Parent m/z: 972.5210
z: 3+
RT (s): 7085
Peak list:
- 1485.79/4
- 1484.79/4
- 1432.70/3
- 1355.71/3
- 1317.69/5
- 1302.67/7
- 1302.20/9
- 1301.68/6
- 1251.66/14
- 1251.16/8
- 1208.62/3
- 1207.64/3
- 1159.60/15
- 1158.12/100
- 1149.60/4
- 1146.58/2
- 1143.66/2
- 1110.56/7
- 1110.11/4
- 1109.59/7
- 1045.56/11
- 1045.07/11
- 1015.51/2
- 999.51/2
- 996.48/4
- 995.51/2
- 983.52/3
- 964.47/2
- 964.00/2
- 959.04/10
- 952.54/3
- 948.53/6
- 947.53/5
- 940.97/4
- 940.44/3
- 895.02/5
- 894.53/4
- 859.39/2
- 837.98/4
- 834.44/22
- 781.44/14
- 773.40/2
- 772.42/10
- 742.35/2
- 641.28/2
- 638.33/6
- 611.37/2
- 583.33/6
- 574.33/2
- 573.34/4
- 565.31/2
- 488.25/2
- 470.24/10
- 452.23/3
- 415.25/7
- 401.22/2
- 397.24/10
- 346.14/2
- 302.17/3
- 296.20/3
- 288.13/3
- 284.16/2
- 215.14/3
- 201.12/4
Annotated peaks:
* 1158.12 = y22 2+
* 1251.66 = y23 2+ isotope
* 781.44 = y15 2+
* 1045.07 = y20 2+
* 397.24 = b4-H2O
* 959.04 = y18 2+
* 1251.16 = y23 2+
* 415.25 = b4
* 1109.59 = y21 2+
* 583.33 = b5-H2O
* 1301.68 = y24 2+
* 1149.60 = y22-NH3 2+
* 201.12 = b2
* 837.98 = y16 2+
* 894.53 = y17 2+
* 296.20 = b3-H2O
* 215.14 = int IT
* 952.54 = y10
* 288.13 = int TW
* 488.25 = int SITW
* 401.22 = int ITW
* 641.28 = int PEGDEL
* 611.37 = y12 2+
Suggested sequence: LSITWPEGDELLPNEIRPAGTPIGALR
Reliability: fairly high
Precursor mass error: -4.8 ppm | Share of listed intensity explained: 54% | Cleavages seen: 12 of 26 | Order taken from the database: L1-S2, G8-D9, P13-E15, I16-R17, P18-R27

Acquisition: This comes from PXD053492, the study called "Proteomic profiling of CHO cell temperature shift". Sample origin: Cricetulus griseus. Experimental condition: strain: CHO-K1 (monoclonal antibody producing); material: cells; medium: SFM-II; treatment: 37 °C (no shift). Protease for the digest: trypsin. The instrument was Orbitrap Eclipse, and the fragmentation method was HCD.